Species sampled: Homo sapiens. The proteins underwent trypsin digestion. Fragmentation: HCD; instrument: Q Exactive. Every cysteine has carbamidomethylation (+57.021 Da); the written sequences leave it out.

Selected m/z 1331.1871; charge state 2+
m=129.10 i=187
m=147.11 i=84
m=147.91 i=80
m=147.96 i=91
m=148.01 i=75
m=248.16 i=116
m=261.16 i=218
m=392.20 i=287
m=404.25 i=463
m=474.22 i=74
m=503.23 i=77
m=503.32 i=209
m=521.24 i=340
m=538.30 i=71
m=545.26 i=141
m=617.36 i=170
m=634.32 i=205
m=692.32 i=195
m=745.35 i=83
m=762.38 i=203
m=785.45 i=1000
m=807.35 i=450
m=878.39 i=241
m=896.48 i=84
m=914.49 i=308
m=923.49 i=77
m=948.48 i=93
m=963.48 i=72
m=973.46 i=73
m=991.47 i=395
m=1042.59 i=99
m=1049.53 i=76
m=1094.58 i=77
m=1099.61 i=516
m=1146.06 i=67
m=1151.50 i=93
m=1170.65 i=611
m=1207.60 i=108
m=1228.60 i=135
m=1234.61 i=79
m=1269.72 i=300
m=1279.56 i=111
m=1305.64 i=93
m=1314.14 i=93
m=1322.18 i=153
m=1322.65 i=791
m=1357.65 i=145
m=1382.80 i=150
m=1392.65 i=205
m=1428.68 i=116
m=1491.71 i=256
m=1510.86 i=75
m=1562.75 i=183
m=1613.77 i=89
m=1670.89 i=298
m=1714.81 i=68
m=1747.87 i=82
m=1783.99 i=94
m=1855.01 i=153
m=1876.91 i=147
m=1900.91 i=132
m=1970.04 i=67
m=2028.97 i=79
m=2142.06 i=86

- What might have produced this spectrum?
  SKEEAFDAICQLVAGKEPANVGVTK
Match confidence: 99%

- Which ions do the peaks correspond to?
  y1 = 147.11 | y2 = 248.16 | y4 = 404.25 | y5 = 503.32 | y6 = 617.36 | y8 = 785.45 | y9 = 914.49 | y10 = 1042.59 | y11 = 1099.61 | y12 = 1170.65 | y13 = 1269.72 | y14 = 1382.80 | y15 = 1510.86 | y16 = 1670.89 | y18 = 1855.01 | y19 = 1970.04 | y21 2+ = 1094.58 | b4 = 474.22 | b5 = 545.26 | b6 = 692.32 | b7 = 807.35 | b8 = 878.39 | b9 = 991.47 | b10 = 1151.50 | b11 = 1279.56 | b12 = 1392.65 | b13 = 1491.71 | b14 = 1562.75 | b16 = 1747.87 | b17 = 1876.91 | b23 2+ = 1207.60 | y1-H2O = 129.10 | y9-H2O = 896.48 | b9-H2O = 973.46 | a9 = 963.48 | p-H2O 2+ = 1322.18 | int. PANVGV = 538.30
Apparently also in the isolation window: ELEEISERLEEAGGATSVQIEMNK (2+, m/z 1331.65): y2 = 261.16 | y3 = 392.20 | y4 = 521.24 | y5 = 634.32 | y6 = 762.38 | y8 = 948.48 | y9 = 1049.53 | b10 = 1228.60 | y12 = 1234.61 | y13 = 1305.64 | b11 = 1357.65 | b12 = 1428.68 | b15 = 1613.77 | b16 = 1714.81 | b18 = 1900.91 | b19 = 2028.97 | b20 = 2142.06